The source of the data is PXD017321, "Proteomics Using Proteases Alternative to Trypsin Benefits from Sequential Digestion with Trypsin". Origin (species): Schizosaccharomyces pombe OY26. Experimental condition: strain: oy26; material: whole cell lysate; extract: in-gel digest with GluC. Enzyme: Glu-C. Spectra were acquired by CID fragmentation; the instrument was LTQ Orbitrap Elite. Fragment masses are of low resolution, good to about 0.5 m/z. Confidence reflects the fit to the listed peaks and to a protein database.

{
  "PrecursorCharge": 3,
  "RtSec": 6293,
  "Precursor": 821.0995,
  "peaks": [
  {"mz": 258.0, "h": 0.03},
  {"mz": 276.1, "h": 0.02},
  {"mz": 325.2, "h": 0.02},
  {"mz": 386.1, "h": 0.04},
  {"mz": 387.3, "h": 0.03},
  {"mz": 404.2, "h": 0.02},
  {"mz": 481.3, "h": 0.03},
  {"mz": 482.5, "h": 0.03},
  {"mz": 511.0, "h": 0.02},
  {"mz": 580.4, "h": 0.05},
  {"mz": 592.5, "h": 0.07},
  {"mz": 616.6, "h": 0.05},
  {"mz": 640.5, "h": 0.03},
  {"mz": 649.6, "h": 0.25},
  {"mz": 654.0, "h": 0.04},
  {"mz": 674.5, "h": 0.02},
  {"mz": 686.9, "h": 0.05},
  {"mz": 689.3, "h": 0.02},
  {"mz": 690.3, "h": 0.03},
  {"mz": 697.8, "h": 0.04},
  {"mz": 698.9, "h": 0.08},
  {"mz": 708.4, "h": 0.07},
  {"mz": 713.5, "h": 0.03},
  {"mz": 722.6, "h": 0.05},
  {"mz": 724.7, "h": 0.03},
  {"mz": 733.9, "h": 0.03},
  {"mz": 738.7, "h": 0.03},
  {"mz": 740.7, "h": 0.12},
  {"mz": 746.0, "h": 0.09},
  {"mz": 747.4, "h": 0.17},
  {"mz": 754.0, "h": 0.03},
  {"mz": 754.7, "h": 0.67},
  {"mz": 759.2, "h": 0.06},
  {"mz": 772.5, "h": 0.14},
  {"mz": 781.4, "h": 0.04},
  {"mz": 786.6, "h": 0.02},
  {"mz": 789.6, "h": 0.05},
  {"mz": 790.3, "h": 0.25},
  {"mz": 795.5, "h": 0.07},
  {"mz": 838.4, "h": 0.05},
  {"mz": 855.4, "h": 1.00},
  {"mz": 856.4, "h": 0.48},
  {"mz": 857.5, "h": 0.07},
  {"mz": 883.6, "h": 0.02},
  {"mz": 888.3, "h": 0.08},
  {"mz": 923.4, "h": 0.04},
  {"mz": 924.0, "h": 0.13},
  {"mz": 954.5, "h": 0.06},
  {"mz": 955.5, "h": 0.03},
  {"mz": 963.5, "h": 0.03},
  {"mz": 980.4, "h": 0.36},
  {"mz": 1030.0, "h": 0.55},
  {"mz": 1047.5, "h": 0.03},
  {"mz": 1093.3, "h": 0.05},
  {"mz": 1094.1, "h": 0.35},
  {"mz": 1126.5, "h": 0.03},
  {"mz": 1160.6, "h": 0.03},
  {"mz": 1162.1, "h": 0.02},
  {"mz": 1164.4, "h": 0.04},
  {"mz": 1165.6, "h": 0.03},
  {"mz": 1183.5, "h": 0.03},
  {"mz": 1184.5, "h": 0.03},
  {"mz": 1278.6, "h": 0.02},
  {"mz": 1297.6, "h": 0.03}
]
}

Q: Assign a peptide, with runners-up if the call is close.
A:
#1 HLDDNRVLGYNPLVPAALVQQE, 99%

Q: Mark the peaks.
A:
* 276.1 = y2
* 386.1 = y3-H2O
* 404.2 = y3
* 481.3 = b4
* 649.6 = b11++
* 697.8 = b12++
* 754.7 = b13++
* 772.5 = b21+++
* 855.4 = y8
* 856.4 = y8 M+1
* 954.5 = y9
* 955.5 = y9 M+1
* 963.5 = b8
* 980.4 = b18++
* 1030.0 = b19++
* 1094.1 = b20++
* 1183.5 = b10
* 1184.5 = b10 M+1
* 1278.6 = y12
* 1297.6 = b11

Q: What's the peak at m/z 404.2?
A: The signal at m/z 404.2 is annotated y3: the last 3 residues (QQE), charge 1+.